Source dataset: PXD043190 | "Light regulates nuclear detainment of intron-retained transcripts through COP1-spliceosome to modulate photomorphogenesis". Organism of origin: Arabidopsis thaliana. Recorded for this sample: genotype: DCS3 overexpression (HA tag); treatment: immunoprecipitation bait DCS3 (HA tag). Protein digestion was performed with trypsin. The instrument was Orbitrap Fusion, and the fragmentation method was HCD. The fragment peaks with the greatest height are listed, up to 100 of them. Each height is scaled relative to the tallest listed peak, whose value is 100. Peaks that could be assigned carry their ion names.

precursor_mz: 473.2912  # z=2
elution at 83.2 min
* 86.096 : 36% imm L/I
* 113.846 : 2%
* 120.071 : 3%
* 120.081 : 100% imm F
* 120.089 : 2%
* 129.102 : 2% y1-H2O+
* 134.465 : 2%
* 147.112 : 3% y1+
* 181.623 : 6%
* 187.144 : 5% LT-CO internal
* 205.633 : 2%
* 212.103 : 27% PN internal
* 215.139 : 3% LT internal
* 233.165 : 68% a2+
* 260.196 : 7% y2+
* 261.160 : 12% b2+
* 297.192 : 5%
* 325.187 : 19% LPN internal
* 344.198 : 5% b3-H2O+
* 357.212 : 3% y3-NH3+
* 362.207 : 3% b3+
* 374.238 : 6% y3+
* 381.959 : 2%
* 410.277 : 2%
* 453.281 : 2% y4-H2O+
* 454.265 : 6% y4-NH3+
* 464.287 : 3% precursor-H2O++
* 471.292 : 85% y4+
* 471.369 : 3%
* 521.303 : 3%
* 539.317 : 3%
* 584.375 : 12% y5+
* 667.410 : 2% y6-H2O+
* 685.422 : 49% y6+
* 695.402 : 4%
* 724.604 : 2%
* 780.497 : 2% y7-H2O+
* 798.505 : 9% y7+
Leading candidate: FLTLPNIK
Confidence: 99%
Next best: n/a
Mods: none | Elemental formula: C46H76N10O11 | Monoisotopic mass: 944.5695 Da | Error: -1.7 ppm | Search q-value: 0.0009 | Specificity: one end was not made by the enzyme | Stretches of unproven order: none